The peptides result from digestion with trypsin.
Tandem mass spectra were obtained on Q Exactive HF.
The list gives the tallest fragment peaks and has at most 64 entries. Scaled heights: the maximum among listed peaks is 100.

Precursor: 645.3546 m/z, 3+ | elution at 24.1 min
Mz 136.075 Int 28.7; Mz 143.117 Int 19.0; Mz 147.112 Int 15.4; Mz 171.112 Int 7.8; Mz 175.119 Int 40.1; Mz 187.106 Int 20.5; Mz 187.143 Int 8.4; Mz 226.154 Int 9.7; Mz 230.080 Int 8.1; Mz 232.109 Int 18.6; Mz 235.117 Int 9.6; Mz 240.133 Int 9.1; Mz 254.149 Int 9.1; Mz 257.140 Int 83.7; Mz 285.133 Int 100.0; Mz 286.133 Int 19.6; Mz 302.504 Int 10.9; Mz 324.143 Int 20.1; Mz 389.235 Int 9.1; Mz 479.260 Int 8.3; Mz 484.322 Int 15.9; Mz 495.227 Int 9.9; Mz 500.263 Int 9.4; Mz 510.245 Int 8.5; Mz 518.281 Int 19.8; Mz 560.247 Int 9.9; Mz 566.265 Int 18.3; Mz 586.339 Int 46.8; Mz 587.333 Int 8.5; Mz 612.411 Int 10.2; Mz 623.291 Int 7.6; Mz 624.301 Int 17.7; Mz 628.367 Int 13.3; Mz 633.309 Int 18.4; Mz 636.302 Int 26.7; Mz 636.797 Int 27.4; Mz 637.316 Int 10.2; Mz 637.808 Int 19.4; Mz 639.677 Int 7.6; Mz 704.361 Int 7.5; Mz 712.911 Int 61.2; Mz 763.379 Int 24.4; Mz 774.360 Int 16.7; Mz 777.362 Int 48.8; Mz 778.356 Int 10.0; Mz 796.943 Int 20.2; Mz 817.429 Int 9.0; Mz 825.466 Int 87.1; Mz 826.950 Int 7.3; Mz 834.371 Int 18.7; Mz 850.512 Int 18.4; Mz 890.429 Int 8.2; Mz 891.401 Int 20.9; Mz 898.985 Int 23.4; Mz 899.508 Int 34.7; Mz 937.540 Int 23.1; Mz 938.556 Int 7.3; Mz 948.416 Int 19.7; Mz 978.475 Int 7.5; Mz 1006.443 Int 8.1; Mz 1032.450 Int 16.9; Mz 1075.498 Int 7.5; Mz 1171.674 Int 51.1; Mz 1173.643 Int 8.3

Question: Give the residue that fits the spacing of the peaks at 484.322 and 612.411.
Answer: The interval measures 128.089 and matches lysine (K), residue mass 128.095.

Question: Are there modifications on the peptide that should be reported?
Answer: No.

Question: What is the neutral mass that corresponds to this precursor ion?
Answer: It comes to 1933.042 Da, via (m/z − 1.00728) × 3.

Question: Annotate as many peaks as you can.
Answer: 175.119 y1+, 226.154 internal KP, 235.117 internal PH, 254.149 internal PGV, 257.140 a2+, 285.133 b2+, 324.143 b3-H2O+, 484.322 y4+, 510.245 b5+, 586.339 y10++, 612.411 y5+, 639.677 p-NH3+++, 712.911 y13++, 763.379 b8+, 796.943 y15++, 825.466 y16++, 850.512 y7+, 898.985 y17++, 937.540 y8+, 1171.674 y10+

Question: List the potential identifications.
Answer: HFGPAPGVPHSHTKPLVR (very high)
Likely also present: GLGGGGGGPGGGGGYGR (2+), giving 171.112 b2+, 566.265 y6+, 623.291 y7+, 777.362 y9+, 891.401 y11+